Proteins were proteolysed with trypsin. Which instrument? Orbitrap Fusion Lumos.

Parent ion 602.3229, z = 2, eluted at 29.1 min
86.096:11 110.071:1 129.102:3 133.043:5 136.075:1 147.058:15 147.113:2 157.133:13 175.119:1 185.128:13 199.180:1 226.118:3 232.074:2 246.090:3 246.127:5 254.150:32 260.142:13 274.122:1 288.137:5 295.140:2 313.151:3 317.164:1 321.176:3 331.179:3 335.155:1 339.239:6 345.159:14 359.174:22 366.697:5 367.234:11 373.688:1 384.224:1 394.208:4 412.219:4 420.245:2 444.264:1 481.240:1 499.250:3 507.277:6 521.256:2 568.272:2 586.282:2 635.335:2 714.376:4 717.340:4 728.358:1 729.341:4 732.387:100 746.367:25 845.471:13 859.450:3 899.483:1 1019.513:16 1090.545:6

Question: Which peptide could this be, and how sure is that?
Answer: IAC(cam)IPQSLSSK, probability 0.99

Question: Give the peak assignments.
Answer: imm L/I = 86.096; y1-H2O = 129.102; imm C(cam) = 133.043; y1 = 147.113; a2 = 157.133; b2 = 185.128; a3 = 317.164; y3 = 321.176; b3 = 345.159; y9 = 1019.513; y10 = 1090.545